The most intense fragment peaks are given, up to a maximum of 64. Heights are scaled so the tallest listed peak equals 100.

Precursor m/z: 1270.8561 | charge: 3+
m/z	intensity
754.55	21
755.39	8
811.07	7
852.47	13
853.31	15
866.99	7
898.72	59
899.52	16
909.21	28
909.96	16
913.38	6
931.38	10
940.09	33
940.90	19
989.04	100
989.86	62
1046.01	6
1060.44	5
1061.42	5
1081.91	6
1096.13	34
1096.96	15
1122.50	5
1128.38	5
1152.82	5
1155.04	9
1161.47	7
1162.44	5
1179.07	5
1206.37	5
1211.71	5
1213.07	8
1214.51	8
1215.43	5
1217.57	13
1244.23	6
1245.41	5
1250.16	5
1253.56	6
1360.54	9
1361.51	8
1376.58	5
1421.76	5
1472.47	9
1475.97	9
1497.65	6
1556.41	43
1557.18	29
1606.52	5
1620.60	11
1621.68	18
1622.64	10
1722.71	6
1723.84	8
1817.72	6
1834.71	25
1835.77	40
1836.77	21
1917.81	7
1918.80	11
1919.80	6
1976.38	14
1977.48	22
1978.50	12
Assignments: -
Match: not identified
Measured neutral mass: 3809.546 Da

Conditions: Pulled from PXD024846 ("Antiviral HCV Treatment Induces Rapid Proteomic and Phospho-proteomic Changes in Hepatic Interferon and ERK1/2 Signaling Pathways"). Species of origin: Homo sapiens. The sample: material: liver biopsy; clinical group: chronic hepatitis C virus infection; treatment: before and after direct-acting antiviral therapy mixed in TMT plex. The experiment used Orbitrap Fusion as its mass spectrometer. Expect fragment mass errors of up to 0.5 m/z.